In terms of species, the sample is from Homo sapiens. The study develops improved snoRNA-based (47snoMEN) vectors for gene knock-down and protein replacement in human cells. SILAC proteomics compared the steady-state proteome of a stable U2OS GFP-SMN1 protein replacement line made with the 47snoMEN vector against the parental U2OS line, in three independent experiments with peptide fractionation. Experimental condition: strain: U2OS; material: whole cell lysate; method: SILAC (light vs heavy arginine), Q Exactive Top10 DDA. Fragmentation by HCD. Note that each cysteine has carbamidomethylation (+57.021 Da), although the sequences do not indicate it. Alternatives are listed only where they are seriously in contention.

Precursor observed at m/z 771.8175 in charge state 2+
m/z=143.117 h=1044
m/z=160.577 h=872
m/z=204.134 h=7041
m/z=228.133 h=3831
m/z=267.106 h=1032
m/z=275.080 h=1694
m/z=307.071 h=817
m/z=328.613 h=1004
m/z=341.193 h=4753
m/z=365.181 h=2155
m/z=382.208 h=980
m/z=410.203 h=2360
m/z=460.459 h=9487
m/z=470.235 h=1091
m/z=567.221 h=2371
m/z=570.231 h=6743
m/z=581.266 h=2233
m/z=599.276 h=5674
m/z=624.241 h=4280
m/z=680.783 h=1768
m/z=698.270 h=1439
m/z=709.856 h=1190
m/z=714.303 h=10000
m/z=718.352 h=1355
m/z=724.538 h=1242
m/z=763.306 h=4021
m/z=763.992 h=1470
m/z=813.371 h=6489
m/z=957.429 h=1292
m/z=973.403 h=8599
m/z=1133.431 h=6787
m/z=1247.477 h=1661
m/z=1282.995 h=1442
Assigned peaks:
204.134	y2
228.133	internal LN
267.106	internal EH
275.080	internal NC
341.193	y3
382.208	a4
410.203	b4
470.235	y4
567.221	y9^2
570.231	b5
581.266	y5-H2O
599.276	y5
624.241	y10^2
680.783	y11^2
714.303	y6
763.306	precursor-NH3^2
813.371	y7
973.403	y8
1133.431	y9
1247.477	y10
Proposed peptides:
* [-17.0265]-QALNCCVDEEHGK (confidence 0.99)
Modifications: cyclisation to pyroglutamate on the N-terminus | Elemental formula: C61H95N19O24S2 | Residues the ladder does not order: Q1-A2, G12-K13